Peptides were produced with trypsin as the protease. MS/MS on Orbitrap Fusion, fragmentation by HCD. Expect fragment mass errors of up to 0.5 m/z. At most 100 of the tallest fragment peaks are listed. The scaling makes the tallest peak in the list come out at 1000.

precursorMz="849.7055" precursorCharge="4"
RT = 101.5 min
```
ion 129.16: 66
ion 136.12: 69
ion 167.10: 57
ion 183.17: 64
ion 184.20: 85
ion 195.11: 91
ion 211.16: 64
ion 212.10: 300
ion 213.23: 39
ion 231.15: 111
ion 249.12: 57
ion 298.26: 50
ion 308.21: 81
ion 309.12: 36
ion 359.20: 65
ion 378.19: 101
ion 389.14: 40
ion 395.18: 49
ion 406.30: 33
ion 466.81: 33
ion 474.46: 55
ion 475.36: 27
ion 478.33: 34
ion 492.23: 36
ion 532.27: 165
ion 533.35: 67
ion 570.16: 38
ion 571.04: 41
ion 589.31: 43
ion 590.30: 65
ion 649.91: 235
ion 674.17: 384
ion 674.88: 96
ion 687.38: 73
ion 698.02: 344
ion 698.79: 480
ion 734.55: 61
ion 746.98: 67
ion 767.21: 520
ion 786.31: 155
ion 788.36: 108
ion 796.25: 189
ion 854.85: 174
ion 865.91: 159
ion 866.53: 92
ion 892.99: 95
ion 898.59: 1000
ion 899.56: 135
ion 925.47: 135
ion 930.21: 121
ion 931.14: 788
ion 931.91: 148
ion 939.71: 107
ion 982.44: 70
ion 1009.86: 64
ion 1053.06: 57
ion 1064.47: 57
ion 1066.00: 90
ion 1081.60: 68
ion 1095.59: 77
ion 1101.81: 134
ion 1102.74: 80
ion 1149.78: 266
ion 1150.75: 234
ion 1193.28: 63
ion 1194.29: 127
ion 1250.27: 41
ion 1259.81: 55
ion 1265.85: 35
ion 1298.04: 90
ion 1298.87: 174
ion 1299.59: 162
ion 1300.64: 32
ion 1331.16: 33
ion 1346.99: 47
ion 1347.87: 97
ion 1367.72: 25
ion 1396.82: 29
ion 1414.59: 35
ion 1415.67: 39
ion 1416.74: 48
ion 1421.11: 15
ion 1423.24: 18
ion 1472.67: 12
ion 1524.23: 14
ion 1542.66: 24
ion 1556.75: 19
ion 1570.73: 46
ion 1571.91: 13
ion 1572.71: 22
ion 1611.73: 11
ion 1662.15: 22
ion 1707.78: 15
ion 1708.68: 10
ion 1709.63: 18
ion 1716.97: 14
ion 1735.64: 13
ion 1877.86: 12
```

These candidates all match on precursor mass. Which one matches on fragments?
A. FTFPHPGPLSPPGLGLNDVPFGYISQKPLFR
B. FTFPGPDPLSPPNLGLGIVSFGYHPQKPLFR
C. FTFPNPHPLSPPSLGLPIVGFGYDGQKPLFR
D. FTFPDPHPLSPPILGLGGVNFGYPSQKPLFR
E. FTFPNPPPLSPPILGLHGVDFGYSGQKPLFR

Selected: E, FTFPNPPPLSPPILGLHGVDFGYSGQKPLFR.

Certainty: almost certain, 99%
Peak annotations: b8 or y25+++ = 898.59, y21+++ = 767.21, y21++ = 1149.78, y15++ = 854.85, y4 = 532.27, y11 = 1299.59, y24+++ = 865.91, y14++ = 786.31, b2-H2O = 231.15, y6 or b15++ = 788.36, y17++ = 939.71, b3-H2O = 378.19, y24++ = 1298.04, y9 = 1095.59, b6-NH3 = 687.38, imm. Y = 136.12, b10-NH3 = 1081.60, y4 iso1 = 533.35, b5-NH3 = 590.30, y22++ = 1193.28, y20+++ = 734.55, b2 = 249.12, y25++ = 1346.99, y14 = 1570.73, b5-H2O = 589.31, y12 iso1 = 1415.67, y15+++ = 570.16, y12 = 1414.59, y8++ = 466.81, y11 iso1 = 1300.64, y15 = 1707.78, y14 iso1 = 1571.91, y17 = 1877.86, y15 iso1 = 1708.68